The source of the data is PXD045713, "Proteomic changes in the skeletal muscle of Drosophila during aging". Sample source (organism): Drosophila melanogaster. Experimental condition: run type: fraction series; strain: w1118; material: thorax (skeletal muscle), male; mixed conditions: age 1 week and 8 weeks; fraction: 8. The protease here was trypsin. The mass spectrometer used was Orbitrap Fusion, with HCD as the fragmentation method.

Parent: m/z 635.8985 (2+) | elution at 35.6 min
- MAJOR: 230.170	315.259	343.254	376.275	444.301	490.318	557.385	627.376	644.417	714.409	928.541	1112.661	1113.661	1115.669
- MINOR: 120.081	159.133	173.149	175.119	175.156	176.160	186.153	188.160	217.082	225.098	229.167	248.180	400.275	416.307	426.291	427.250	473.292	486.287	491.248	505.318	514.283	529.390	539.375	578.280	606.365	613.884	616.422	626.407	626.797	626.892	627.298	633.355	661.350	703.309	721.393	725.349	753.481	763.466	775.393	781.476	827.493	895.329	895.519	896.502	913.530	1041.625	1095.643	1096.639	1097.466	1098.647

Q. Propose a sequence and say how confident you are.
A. [+229.1629]-LTLSHNK[+229.1629]
Probability correct: 0.99

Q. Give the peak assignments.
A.
intact tag	230.170
y1	376.275
y2	490.318
y4	714.409
b2	444.301
b1	343.254
y6	928.541
y3	627.376
b4	644.417
a1	315.259
b3	557.385
y5	827.493
b5	781.476
p-H2O^2	626.892
a5	753.481
a3	529.390
b6	895.519
a2	416.307
b4-H2O	626.407
y2-NH3	473.292
b5-H2O	763.466
a4	616.422
b3-H2O	539.375
b2-H2O	426.291
int. SH	225.098

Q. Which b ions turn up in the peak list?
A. b1, b2, b3, b4, b5 and b6.